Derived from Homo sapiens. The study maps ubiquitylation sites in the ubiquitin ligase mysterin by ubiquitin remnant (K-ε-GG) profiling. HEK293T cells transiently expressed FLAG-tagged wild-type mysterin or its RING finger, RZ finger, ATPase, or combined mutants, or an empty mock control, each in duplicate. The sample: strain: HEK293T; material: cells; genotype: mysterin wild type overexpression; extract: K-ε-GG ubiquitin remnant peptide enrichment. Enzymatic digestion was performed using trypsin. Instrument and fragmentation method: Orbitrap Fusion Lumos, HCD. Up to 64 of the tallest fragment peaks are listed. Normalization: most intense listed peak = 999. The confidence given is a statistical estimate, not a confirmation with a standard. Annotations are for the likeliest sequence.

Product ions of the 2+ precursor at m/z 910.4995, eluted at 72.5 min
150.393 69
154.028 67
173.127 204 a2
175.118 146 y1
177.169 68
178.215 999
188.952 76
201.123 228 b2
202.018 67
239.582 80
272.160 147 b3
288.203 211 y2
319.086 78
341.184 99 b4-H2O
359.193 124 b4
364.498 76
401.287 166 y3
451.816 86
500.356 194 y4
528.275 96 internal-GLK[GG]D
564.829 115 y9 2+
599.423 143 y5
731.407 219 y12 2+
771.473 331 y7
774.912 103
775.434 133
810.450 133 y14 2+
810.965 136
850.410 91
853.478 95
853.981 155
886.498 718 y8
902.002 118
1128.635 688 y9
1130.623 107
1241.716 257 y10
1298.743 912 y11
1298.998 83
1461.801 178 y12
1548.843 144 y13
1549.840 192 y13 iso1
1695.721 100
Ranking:
1. SLASYGLK[GG]DGDVVILR, confident, 99%
PTMs: a diglycine remnant of ubiquitin on K8
Error: +0.3 ppm
Intensity explained: 67%
Cleavages seen: 13 of 15
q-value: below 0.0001